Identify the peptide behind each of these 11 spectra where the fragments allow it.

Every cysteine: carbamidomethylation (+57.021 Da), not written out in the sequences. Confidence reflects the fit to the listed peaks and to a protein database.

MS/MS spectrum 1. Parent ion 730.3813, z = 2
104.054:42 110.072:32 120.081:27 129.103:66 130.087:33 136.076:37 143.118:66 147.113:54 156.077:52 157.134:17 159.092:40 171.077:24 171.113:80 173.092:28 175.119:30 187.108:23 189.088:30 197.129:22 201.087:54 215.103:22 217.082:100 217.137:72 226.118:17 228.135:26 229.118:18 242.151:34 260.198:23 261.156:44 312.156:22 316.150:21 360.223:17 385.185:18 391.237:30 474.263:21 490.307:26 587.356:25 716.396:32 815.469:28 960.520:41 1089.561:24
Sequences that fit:
* TDVDTLVELNVNK, probability 98%
Molecular formula: C62H106N16O24
Protein's organism: Neurospora crassa
Observed mass: 1458.748 Da
Assignments:
104.054 42 unknown
110.072 32 unknown
120.081 27 unknown
129.103 66 y(1)-H2O
130.087 33 y(1)-NH3
136.076 37 unknown
143.118 66 unknown
147.113 54 y(1)
156.077 52 unknown
157.134 17 unknown
159.092 40 unknown
171.077 24 unknown
171.113 80 unknown
173.092 28 unknown
175.119 30 unknown
187.108 23 unknown
189.088 30 a(2)
197.129 22 unknown
201.087 54 unknown
215.103 22 unknown
217.082 100 b(2)
217.137 72 unknown
226.118 17 unknown
228.135 26 unknown
229.118 18 unknown
242.151 34 unknown
260.198 23 unknown
261.156 44 y(2)
312.156 22 unknown
316.150 21 b(3)
360.223 17 y(3)
385.185 18 unknown
391.237 30 unknown
474.263 21 y(4)
490.307 26 unknown
587.356 25 y(5)
716.396 32 y(6)
815.469 28 y(7)
960.520 41 unknown
1089.561 24 unknown

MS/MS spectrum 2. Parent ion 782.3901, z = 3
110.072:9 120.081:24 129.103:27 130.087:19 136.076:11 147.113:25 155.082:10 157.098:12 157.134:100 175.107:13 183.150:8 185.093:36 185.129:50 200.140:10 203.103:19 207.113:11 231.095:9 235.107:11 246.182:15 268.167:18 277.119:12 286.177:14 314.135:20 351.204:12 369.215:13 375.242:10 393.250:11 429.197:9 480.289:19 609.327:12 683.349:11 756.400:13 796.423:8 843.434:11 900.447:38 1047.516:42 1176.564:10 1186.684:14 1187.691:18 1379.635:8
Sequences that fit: none found
Observed mass: 2344.148 Da

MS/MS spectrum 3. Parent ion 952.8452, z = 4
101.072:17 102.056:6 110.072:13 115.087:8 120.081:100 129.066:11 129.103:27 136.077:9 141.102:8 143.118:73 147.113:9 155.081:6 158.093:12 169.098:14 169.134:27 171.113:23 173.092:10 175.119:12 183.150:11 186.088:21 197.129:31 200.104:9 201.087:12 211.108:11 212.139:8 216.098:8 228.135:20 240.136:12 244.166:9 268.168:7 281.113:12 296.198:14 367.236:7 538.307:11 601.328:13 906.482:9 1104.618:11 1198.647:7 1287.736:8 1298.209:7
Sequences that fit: not identified
Observed mass: 3807.352 Da

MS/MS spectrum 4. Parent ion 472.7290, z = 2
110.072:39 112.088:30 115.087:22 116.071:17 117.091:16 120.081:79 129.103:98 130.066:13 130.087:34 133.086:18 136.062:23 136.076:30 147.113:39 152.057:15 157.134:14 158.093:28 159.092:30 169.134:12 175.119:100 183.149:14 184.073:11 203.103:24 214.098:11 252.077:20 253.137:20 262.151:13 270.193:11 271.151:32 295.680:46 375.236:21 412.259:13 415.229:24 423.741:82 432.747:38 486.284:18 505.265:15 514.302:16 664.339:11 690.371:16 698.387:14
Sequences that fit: no confident match
Observed mass: 943.443 Da

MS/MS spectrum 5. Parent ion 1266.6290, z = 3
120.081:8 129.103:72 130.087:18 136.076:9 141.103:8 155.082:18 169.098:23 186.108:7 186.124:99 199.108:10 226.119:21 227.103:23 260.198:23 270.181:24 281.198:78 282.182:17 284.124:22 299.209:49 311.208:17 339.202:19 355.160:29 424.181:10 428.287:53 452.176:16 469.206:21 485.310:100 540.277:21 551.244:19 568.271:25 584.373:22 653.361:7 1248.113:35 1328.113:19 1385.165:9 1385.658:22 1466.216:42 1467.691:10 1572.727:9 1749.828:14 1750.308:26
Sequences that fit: none found
Observed mass: 3796.865 Da

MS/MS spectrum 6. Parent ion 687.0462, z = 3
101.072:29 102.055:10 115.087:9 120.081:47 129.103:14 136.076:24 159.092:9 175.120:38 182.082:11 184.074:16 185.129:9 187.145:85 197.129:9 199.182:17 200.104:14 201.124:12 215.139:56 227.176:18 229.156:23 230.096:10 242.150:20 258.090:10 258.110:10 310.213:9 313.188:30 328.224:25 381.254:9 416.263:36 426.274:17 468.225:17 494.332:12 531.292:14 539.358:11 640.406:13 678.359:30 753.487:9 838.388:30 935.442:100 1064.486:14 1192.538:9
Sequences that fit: unknown
Observed mass: 2058.117 Da

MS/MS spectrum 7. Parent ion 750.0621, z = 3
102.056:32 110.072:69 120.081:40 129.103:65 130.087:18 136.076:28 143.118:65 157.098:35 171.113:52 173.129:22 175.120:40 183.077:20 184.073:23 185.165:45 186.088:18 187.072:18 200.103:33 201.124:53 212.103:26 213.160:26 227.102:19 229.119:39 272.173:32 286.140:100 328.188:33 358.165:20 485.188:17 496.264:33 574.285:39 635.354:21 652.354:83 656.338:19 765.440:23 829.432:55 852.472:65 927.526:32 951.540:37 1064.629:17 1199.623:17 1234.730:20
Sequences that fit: not identified
Observed mass: 2247.164 Da

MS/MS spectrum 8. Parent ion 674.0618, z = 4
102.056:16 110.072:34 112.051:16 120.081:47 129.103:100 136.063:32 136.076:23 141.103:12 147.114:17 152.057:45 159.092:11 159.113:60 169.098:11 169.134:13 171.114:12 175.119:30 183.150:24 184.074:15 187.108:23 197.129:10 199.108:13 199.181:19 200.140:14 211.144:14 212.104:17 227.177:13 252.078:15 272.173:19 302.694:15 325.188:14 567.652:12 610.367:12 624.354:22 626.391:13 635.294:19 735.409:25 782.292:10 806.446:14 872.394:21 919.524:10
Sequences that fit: not identified
Observed mass: 2692.218 Da

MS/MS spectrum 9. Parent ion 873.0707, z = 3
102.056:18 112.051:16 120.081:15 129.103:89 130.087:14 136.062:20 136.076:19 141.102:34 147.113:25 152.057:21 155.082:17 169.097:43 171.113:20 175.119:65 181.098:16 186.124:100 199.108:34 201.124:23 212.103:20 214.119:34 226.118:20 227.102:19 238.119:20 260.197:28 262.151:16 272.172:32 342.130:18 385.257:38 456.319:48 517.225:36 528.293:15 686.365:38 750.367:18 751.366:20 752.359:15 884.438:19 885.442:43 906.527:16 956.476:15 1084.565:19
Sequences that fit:
* KGSEDPASLAKTPTTEEAS[+79.9663]T[+79.9663]PVLK, probability 25%
* KGSEDPASLAKT[+79.9663]PTTEEAST[+79.9663]PVLK, probability 15%
* KGSEDPASLAKT[+79.9663]PTT[+79.9663]EEASTPVLK, probability 10%
* KGSEDPASLAKT[+79.9663]PTTEEAS[+79.9663]TPVLK, probability 10%
Observed mass: 2616.190 Da
Assignments (best match):
102.056 18 imm. E
112.051 16 unknown
120.081 15 unknown
129.103 89 y(1)-H2O
130.087 14 y(1)-NH3
136.062 20 unknown
136.076 19 unknown
141.102 34 unknown
147.113 25 y(1)
152.057 21 unknown
155.082 17 unknown
169.097 43 b(2)-NH3
171.113 20 unknown
175.119 65 unknown
181.098 16 unknown
186.124 100 b(2)
199.108 34 unknown
201.124 23 unknown
212.103 20 unknown
214.119 34 unknown
226.118 20 unknown
227.102 19 unknown
238.119 20 unknown
260.197 28 y(2)
262.151 16 unknown
272.172 32 unknown
342.130 18 int. EDP
385.257 38 unknown
456.319 48 y(4)
517.225 36 b(5)
528.293 15 unknown
686.365 38 unknown
750.367 18 unknown
751.366 20 unknown
752.359 15 unknown
884.438 19 unknown
885.442 43 unknown
906.527 16 unknown
956.476 15 b(10)
1084.565 19 b(11)

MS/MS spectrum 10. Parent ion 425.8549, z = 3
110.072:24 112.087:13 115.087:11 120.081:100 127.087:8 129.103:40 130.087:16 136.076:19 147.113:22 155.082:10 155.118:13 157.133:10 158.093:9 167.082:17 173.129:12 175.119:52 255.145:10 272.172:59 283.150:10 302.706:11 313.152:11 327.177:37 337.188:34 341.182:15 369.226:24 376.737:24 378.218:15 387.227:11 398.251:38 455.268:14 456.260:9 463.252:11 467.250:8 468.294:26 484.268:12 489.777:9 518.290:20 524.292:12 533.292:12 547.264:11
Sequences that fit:
* KPSLS[+79.9663]S[+79.9663]FPPR, probability 50%
* KPS[+79.9663]LSS[+79.9663]FPPR, probability 25%
* KPS[+79.9663]LS[+79.9663]SFPPR, probability 15%
Protein's organism: Neurospora crassa
Observed mass: 1274.543 Da
Assignments (best match):
110.072 24 unknown
112.087 13 imm. R-NH3
115.087 11 unknown
120.081 100 imm. F
127.087 8 unknown
129.103 40 unknown
130.087 16 unknown
136.076 19 unknown
147.113 22 unknown
155.082 10 unknown
155.118 13 unknown
157.133 10 unknown
158.093 9 y(1)-NH3
167.082 17 unknown
173.129 12 unknown
175.119 52 y(1)
255.145 10 y(2)-NH3
272.172 59 y(2)
283.150 10 unknown
302.706 11 unknown
313.152 11 unknown
327.177 37 unknown
337.188 34 unknown
341.182 15 unknown
369.226 24 y(3)
376.737 24 unknown
378.218 15 unknown
387.227 11 unknown
398.251 38 unknown
455.268 14 unknown
456.260 9 unknown
463.252 11 unknown
467.250 8 unknown
468.294 26 unknown
484.268 12 unknown
489.777 9 unknown
518.290 20 unknown
524.292 12 unknown
533.292 12 unknown
547.264 11 unknown

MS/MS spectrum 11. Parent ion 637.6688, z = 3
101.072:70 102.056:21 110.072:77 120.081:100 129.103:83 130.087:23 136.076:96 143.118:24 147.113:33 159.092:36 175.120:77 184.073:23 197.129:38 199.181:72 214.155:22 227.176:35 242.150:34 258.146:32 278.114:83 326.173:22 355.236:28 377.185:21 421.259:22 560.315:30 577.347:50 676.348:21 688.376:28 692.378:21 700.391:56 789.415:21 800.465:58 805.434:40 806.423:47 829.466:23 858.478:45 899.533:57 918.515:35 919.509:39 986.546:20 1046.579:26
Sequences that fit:
* TGPGSPLDSIQGLQLNGTR, probability 90%
Molecular formula: C80H135N25O29
Protein's organism: Neurospora crassa
Observed mass: 1909.985 Da
Assignments:
101.072 70 imm. Q
102.056 21 unknown
110.072 77 unknown
120.081 100 unknown
129.103 83 unknown
130.087 23 unknown
136.076 96 unknown
143.118 24 unknown
147.113 33 unknown
159.092 36 unknown
175.120 77 y(1)
184.073 23 unknown
197.129 38 unknown
199.181 72 unknown
214.155 22 unknown
227.176 35 unknown
242.150 34 unknown
258.146 32 unknown
278.114 83 unknown
326.173 22 unknown
355.236 28 unknown
377.185 21 unknown
421.259 22 unknown
560.315 30 y(5)
577.347 50 unknown
676.348 21 unknown
688.376 28 y(6)
692.378 21 unknown
700.391 56 unknown
789.415 21 unknown
800.465 58 unknown
805.434 40 unknown
806.423 47 unknown
829.466 23 unknown
858.478 45 y(8)
899.533 57 unknown
918.515 35 unknown
919.509 39 unknown
986.546 20 y(9)
1046.579 26 unknown

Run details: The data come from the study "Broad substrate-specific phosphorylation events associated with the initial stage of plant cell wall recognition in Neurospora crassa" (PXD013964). The material is from Neurospora crassa. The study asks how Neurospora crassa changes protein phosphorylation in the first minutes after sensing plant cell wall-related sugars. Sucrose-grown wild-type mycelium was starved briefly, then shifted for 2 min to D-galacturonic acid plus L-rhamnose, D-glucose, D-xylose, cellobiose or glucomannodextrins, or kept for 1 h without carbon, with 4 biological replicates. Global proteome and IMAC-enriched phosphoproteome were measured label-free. The peptides come from proteins digested with trypsin. Data acquired on Q Exactive.